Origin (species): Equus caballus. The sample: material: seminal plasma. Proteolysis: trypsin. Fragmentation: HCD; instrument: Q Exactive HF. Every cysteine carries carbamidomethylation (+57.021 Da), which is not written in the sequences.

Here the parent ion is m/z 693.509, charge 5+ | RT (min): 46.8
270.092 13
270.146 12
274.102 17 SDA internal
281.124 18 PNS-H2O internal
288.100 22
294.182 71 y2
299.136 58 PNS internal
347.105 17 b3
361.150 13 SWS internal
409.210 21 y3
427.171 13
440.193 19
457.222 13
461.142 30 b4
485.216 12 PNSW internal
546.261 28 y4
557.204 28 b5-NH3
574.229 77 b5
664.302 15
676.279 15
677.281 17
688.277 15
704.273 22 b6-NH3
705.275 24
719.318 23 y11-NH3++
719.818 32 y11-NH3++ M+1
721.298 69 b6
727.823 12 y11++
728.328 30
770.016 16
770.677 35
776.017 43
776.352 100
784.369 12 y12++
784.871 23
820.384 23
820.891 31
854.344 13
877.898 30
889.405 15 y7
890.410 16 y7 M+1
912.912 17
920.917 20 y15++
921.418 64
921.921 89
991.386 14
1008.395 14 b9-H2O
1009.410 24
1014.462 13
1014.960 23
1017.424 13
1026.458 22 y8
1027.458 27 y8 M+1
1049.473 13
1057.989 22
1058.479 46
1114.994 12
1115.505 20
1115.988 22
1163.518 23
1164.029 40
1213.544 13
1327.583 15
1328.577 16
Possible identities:
1. CGENLFMSSIPNSWSDAIQNWHDEVHDFK - 90%
Modifications: only the fixed ones
Molecular formula: C152H215N41O49S2
Share of listed intensity explained: 40%
Bonds covered: 12 of 28
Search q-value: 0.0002
Measured neutral mass: 3462.509 Da
Residues whose order the peaks leave open: C1-E3, M7-W14, S15-A17, Q19-W21, D23-V25, F28-K29